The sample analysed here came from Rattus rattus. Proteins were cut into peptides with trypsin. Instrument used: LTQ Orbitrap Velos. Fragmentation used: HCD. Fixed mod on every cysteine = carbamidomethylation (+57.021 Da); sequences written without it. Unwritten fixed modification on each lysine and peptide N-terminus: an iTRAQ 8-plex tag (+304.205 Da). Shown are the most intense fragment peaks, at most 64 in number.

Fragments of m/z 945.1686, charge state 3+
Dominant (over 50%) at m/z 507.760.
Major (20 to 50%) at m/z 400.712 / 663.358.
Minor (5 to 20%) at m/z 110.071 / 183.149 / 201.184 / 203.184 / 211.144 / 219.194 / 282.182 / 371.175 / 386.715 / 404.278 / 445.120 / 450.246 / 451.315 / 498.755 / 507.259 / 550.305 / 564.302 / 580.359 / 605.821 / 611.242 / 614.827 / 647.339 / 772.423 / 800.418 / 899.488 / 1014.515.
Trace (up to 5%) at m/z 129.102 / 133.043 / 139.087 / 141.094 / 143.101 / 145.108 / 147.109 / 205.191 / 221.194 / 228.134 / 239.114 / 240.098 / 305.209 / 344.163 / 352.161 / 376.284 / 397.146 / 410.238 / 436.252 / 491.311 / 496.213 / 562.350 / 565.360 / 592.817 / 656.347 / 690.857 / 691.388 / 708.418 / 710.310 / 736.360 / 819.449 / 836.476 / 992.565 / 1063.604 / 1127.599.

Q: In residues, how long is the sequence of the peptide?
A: Residues: 21.

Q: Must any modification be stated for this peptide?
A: No, none.

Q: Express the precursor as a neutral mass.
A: (m/z − 1.00728) × 3 = 2832.484 Da.

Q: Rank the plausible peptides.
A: VSGDHVDLTTCPLAAGVQQEK 99%

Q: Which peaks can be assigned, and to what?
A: 110.071: imm. H | 133.043: imm. C(cam) | 183.149: internal PL-CO | 211.144: internal PL | 228.134: internal VQ | 282.182: internal PLA | 305.209: cleaved tag | 352.161: internal DHV | 371.175: internal CPL | 376.284: a1 | 397.146: internal SGDH | 400.712: b5^2 | 404.278: b1 | 410.238: internal PLAAG | 450.246: b6^2 | 451.315: y1 | 491.311: b2 | 498.755: b7-H2O^2 | 507.760: b7^2 | 562.350: y2-H2O | 564.302: b8^2 | 580.359: y2 | 605.821: b9-H2O^2 | 614.827: b9^2 | 656.347: b10-H2O^2 | 663.358: b4 | 691.388: y3-NH3 | 708.418: y3 | 736.360: b11-H2O^2 | 772.423: a5 | 800.418: b5 | 819.449: y4-NH3 | 836.476: y4 | 899.488: b6 | 992.565: y6 | 1014.515: b7 | 1063.604: y7 | 1127.599: b8